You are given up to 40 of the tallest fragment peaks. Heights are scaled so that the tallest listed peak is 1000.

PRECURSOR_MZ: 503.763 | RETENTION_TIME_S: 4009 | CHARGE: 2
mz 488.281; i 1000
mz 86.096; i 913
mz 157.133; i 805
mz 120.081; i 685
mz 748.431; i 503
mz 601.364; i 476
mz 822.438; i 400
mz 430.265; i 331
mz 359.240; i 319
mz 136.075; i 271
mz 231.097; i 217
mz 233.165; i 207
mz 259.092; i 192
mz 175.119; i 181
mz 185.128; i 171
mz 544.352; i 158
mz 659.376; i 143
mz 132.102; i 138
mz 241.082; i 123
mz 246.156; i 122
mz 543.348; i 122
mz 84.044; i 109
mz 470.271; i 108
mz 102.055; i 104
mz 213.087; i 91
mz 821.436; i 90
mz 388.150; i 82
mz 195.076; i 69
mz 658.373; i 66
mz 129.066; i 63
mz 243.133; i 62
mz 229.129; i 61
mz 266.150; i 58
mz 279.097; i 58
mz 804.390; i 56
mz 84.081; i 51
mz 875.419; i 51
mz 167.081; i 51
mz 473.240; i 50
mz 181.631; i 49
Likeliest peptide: EEFIELAR 0.99
Chemical formula: C45H71N11O15
Monoisotopic mass: 1005.5131 Da
Intensity explained: 60%
Cleavages seen: 6 of 7
Measured neutral mass: 1005.511 Da
Annotated peaks:
488.281 → y4
86.096 → immonium L/I
120.081 → immonium F
748.431 → y6
601.364 → y5
359.240 → y3
231.097 → a2
259.092 → b2
175.119 → y1
241.082 → b2-H2O
246.156 → y2
84.044 → immonium E-H2O
470.271 → y4-H2O
102.055 → a1
388.150 → b3-H2O
243.133 → int(IE)
229.129 → y2-NH3
Apparently also in the isolation window: AIYDIPSVK (2+, m/z 503.28): b2 185.128, y4 430.265, y5 543.348, y6 658.373, y7 821.436

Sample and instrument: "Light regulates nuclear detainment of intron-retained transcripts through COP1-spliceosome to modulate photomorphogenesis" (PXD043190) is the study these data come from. Material from Arabidopsis thaliana was analysed. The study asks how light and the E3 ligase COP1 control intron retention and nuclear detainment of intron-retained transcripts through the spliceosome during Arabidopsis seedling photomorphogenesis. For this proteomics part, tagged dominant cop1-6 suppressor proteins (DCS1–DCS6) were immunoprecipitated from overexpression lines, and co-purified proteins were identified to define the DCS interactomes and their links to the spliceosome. Recorded for this sample: genotype: DCS1 overexpression (YFP tag); treatment: immunoprecipitation bait DCS1 (YFP tag). enzyme=trypsin. Tandem mass spectra were obtained on Orbitrap Fusion by means of HCD fragmentation.